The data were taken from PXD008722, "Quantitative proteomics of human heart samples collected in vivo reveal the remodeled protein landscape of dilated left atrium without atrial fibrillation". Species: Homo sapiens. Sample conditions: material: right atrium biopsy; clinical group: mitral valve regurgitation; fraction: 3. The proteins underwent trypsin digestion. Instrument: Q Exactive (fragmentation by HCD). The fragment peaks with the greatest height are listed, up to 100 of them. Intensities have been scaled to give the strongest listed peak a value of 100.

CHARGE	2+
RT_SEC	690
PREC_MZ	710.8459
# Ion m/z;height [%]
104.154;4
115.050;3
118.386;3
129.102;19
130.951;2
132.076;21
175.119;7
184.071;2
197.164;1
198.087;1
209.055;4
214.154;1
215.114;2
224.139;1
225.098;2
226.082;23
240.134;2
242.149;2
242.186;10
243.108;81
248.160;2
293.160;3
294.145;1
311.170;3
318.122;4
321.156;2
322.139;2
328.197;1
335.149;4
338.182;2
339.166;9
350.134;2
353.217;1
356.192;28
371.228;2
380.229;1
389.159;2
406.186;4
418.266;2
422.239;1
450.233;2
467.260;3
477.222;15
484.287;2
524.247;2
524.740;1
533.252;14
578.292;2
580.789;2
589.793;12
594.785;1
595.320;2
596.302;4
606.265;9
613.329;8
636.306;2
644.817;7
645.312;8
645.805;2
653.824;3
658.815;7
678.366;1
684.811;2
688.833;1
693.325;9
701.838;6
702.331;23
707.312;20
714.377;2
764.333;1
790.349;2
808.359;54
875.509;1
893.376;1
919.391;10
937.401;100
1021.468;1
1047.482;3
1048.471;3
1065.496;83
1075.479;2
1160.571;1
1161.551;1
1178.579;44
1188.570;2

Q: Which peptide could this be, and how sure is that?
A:
1. NQLKETTEAAC(+57.02)R - 0.99

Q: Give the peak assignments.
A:
* 175.119 = y1
* 335.149 = y2
* 406.186 = y3
* 477.222 = y4
* 606.265 = y5
* 707.312 = y6
* 808.359 = y7
* 937.401 = y8
* 1065.496 = y9
* 533.252 = y9++
* 1178.579 = y10
* 589.793 = y10++
* 653.824 = y11++
* 243.108 = b2
* 356.192 = b3
* 484.287 = b4
* 613.329 = b5
* 714.377 = b6
* 318.122 = y2-NH3
* 389.159 = y3-NH3
* 790.349 = y7-H2O
* 919.391 = y8-H2O
* 1047.482 = y9-H2O
* 1048.471 = y9-NH3
* 524.247 = y9-H2O++
* 524.740 = y9-NH3++
* 1160.571 = y10-H2O
* 1161.551 = y10-NH3
* 580.789 = y10-H2O++
* 644.817 = y11-H2O++
* 645.312 = y11-NH3++
* 225.098 = b2-H2O
* 226.082 = b2-NH3
* 338.182 = b3-H2O
* 339.166 = b3-NH3
* 467.260 = b4-NH3
* 595.320 = b5-H2O
* 596.302 = b5-NH3
* 215.114 = a2
* 328.197 = a3
* 701.838 = precursor-H2O++
* 702.331 = precursor-NH3++
* 214.154 = int QL-CO
* 242.149 = int QL
* 242.186 = int LK
* 353.217 = int LKE-H2O
* 371.228 = int LKE

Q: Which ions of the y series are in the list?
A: y1, y2, y3, y4, y5, y6, y7, y8, y9, y10 and y11.

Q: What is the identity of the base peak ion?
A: The m/z 937.401 peak is y8, meaning the last 8 residues (ETTEAACR), charge 1+.

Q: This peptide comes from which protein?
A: Glutathione S-transferase kappa 1 (GSTK1, Q9Y2Q3), residues 166 to 177.